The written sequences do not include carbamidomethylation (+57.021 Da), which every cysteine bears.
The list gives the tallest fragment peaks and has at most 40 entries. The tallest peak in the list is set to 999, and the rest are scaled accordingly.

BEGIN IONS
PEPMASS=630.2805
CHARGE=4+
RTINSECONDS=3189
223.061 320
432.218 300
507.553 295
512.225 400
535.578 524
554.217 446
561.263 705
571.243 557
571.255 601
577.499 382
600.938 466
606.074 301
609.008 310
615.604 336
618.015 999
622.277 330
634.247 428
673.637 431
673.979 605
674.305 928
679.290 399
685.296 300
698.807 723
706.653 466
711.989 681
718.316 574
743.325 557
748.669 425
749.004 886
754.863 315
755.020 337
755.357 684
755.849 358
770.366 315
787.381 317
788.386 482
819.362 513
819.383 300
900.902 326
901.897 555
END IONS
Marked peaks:
mz,ion
432.218,y(3)
554.217,b(5)-NH3
561.263,y(4)
571.243,b(5)
718.316,b(6)
770.366,y(6)-H2O
788.386,y(6)
819.362,y(13)++
900.902,y(14)++
Candidates:
- EQQNAFYEILNMPNLNEEQR with a calcium ion in place of two protons (+37.947 Da); the site is not settled (prob. 40%)
Measured neutral mass: 2517.093 Da

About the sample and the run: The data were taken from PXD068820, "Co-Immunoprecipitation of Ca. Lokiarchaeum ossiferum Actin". organism=Candidatus Lokiarchaeum ossiferum. Proteins were subjected to digestion with trypsin. What were the spectra measured on? timsTOF HT.